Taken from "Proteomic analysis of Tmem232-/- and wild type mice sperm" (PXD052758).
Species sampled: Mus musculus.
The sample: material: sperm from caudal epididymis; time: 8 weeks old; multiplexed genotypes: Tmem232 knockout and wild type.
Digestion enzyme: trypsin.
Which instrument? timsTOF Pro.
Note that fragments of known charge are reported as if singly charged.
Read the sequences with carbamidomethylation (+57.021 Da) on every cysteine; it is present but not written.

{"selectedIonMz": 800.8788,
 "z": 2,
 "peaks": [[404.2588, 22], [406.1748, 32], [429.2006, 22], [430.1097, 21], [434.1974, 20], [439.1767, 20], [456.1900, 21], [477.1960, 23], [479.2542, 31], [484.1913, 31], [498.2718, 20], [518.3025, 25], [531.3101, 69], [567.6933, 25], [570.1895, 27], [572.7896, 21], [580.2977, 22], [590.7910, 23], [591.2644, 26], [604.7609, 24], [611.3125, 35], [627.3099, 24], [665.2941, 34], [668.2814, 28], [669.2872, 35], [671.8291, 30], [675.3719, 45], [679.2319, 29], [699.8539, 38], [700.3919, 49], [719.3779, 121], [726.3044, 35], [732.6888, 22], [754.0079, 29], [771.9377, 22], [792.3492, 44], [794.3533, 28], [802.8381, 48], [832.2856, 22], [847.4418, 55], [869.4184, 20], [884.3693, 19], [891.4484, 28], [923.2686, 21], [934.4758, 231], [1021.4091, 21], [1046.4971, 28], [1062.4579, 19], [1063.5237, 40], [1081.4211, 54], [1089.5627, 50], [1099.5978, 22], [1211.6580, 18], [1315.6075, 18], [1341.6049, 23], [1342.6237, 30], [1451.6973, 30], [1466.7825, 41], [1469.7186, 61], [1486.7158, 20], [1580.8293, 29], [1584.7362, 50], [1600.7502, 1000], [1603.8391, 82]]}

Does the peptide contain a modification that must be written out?
No, nothing to report.

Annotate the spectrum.
518.30: y4
719.38: y6 +SN
847.44: y7 +Q
934.48: y8 +S
1063.52: y9 +E
1341.60: y11 +DY
1469.72: y12 +K
1046.50: y9-NH3
1451.70: y12-H2O
792.35: precursor-NH3(2+)
1600.75: precursor

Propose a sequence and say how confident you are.
MKDYESQSNPVFR
Probability correct: 0.99

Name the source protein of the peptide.
Chloride channel CLIC-like protein 1 (Clcc1, Q99LI2), residues 86 to 98.

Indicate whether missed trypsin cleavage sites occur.
Yes, 1: after K2.

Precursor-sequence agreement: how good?
The calculated m/z is 800.8748, so the error is +4.9 ppm.

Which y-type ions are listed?
y4, y6, y7, y8, y9, y11 and y12.